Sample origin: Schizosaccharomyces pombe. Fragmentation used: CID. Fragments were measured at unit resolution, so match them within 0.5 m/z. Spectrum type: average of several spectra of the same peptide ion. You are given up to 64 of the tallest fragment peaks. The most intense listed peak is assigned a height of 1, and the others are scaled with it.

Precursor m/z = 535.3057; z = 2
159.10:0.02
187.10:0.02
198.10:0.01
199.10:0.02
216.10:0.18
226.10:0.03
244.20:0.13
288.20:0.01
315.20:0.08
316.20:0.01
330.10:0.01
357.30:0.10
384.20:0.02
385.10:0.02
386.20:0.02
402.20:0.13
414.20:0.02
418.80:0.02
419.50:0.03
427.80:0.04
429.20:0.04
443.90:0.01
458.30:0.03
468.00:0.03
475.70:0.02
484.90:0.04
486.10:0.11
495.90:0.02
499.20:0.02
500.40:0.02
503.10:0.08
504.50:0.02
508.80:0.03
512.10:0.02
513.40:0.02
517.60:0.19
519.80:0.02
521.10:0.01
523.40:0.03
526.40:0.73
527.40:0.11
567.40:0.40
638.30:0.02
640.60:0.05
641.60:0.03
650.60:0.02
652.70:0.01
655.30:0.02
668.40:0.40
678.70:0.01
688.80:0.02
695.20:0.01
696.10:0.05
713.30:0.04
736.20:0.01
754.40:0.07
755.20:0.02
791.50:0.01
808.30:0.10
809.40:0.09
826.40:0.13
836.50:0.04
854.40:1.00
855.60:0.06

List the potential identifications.
1. TNWTPILPK	0.99

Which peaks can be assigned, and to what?
- 216.10: b2
- 226.10: y2-H2O
- 244.20: y2
- 357.30: y3
- 402.20: b3
- 427.80: y7++
- 484.90: y8++
- 486.10: b4-NH3
- 503.10: b4
- 526.40: prec-H2O++
- 567.40: y5
- 668.40: y6
- 713.30: b6
- 808.30: b7-H2O
- 826.40: b7
- 836.50: y7-H2O
- 854.40: y7
- 855.60: y7 iso1

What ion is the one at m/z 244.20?
m/z 244.20 is y2: the last 2 residues (PK), charge 1+.

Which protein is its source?
Probable allantoicase (SPAC1F7.09c, Q09913), residues 129 to 137.